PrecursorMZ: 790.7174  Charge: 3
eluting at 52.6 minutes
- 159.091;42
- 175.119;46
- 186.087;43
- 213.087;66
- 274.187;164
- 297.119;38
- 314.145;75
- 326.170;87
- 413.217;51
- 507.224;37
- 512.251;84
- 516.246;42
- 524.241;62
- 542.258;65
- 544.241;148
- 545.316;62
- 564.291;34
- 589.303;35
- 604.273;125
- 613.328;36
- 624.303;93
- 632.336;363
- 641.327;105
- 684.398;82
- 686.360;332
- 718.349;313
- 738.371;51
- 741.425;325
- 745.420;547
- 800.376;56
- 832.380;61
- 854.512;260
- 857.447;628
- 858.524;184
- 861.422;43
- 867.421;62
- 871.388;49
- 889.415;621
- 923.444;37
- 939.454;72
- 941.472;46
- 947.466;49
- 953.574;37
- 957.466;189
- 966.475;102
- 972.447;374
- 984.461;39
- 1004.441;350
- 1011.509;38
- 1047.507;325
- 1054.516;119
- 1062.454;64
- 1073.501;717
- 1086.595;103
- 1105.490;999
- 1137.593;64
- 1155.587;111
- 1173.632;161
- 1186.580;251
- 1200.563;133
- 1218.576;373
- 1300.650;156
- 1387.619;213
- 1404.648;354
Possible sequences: {"GQQVEVPDIWLTDGNPW(diox)EVR": "80%"}
What each peak is: 175.119 y1, 274.187 y2, 718.349 y5, 832.380 y6, 889.415 y7, 1004.441 y8, 1105.490 y9, 1218.576 y10, 1404.648 y11, 186.087 b2, 314.145 b3, 413.217 b4, 542.258 b5, 641.327 b6, 738.371 b7, 966.475 b9, 604.273 y4-NH3, 544.241 y9-H2O++, 1200.563 y10-H2O, 1387.619 y11-NH3, 297.119 b3-NH3, 524.241 b5-H2O, 624.303 b6-NH3, 613.328 a6, 213.087 internal PD, 326.170 internal EVP, 512.251 internal PDIW, 516.246 internal WLTD, 159.091 immonium W

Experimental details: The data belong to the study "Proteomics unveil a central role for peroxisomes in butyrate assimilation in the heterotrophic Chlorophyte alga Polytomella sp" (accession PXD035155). Sample from Polytomella sp. SAG 198.80. Experimental condition: strain: SAG 198.80; material: cells; medium: HAP medium with acetate (1 gC/L); time: exponential growth phase. Enzyme used for proteolysis: trypsin. The mass spectrometer was Q Exactive HF.